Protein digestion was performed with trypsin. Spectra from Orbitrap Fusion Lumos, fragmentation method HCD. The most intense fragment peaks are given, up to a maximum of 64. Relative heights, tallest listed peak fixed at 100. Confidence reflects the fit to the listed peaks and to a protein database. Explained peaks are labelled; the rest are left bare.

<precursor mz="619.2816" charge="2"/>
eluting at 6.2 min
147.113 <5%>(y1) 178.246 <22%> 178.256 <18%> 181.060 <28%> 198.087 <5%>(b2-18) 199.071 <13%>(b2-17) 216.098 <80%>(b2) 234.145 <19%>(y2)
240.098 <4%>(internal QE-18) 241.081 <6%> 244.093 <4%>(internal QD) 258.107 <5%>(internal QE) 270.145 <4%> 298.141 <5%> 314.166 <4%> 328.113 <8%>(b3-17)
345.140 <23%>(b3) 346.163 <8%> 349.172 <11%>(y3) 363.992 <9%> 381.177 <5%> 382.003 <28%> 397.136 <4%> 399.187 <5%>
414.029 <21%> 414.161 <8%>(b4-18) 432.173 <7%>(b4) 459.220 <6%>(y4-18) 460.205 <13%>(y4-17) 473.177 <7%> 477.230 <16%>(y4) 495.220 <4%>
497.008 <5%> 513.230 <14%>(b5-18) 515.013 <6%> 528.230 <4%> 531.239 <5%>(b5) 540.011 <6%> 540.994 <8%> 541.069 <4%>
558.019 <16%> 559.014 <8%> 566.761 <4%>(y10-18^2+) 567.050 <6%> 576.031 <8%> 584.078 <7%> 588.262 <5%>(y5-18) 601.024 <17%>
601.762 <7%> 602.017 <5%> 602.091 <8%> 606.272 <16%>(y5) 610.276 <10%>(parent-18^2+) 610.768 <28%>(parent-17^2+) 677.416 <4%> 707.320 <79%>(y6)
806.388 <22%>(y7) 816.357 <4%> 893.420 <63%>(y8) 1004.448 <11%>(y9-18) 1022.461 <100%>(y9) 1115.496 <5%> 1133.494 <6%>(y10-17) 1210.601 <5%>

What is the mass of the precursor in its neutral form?
It is 1236.549 Da, since (m/z − 1.00728) × 2 gives that value.

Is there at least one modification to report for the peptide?
No reportable modification.

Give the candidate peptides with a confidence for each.
SQESVTEQDSK
Assignment confidence: 99%

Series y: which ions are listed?
y1, y2, y3, y4, y5, y6, y7, y8 and y9.

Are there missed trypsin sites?
None.

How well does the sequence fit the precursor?
Calc. m/z 619.2808, error +1.3 ppm.